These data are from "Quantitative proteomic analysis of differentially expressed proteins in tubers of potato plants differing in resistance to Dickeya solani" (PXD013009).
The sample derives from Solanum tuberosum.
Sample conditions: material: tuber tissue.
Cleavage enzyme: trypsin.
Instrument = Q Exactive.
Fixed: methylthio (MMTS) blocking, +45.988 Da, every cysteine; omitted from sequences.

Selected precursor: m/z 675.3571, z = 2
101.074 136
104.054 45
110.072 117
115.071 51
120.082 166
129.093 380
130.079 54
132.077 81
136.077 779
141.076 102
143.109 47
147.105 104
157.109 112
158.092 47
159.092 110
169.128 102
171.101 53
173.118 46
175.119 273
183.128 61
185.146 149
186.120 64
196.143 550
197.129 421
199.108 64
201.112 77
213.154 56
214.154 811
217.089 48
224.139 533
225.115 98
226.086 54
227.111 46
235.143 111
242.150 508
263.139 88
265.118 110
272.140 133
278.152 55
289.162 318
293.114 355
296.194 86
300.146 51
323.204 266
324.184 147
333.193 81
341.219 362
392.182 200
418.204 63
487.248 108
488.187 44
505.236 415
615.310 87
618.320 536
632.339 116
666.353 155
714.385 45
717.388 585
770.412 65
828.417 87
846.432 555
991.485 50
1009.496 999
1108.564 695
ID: QLVYEVISENR
Reliability: 99%
Mods: none
Formula: C59H96N16O20
Theoretical neutral mass: 1348.6987 Da
Error: +0.7 ppm
Cleavages seen: 9 of 10
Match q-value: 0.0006
Order taken from the database: Q1-L2
Assigned peaks:
m/z 136.077: immonium Y
m/z 157.109: y1-H2O
m/z 158.092: y1-NH3
m/z 175.119: y1
m/z 214.154: a2
m/z 224.139: b2-H2O
m/z 235.143: internal-VY-CO
m/z 242.150: b2
m/z 263.139: internal-VY
m/z 265.118: internal-YE-CO
m/z 289.162: y2
m/z 293.114: internal-YE
m/z 323.204: b3-H2O
m/z 341.219: b3
m/z 392.182: internal-VYE
m/z 418.204: y3
m/z 505.236: y4
m/z 615.310: b5-H2O
m/z 618.320: y5
m/z 666.353: parent-H2O++
m/z 714.385: b6-H2O
m/z 717.388: y6
m/z 828.417: y7-H2O
m/z 846.432: y7
m/z 991.485: y8-H2O
m/z 1009.496: y8
m/z 1108.564: y9